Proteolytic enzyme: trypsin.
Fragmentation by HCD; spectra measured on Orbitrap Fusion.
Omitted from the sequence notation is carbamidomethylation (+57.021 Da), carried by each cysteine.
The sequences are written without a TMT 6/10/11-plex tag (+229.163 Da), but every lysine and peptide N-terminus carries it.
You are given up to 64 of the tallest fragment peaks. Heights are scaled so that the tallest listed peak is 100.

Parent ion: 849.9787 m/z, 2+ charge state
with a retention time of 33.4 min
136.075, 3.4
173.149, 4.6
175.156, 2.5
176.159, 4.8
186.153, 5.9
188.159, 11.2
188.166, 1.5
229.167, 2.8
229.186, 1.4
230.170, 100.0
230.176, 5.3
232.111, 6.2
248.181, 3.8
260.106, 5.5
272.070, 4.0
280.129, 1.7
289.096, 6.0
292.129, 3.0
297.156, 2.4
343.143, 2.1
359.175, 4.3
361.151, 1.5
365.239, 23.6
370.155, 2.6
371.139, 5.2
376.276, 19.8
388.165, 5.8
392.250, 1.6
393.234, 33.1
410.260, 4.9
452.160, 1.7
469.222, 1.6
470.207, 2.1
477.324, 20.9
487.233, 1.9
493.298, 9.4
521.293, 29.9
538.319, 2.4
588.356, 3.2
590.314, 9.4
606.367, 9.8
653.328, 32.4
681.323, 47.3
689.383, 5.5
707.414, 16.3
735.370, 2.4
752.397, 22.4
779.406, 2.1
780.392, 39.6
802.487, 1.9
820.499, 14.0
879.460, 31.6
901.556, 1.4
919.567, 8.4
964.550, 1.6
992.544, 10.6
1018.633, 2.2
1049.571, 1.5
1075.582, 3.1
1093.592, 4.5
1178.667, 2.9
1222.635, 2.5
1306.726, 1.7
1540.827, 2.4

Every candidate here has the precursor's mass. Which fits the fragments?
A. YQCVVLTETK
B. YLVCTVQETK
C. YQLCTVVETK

Chosen: A (YQCVVLTETK).

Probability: 0.99
Ions assigned: imm Y (136.075) | whole tag (230.170) | int CV-CO (232.111) | int CV (260.106) | int QC (289.096) | int CVV (359.175) | a1 (365.239) | y1 (376.276) | int QCV (388.165) | b1 (393.234) | y2 (477.324) | int QCVV (487.233) | a2 (493.298) | b2 (521.293) | y3-H2O (588.356) | y3 (606.367) | a3 (653.328) | b3 (681.323) | y4 (707.414) | a4 (752.397) | b4 (780.392) | y5-H2O (802.487) | y5 (820.499) | b5 (879.460) | y6-H2O (901.556) | y6 (919.567) | a6 (964.550) | b6 (992.544) | y7 (1018.633) | b7-H2O (1075.582) | b7 (1093.592) | y8 (1178.667) | b8 (1222.635) | y9 (1306.726)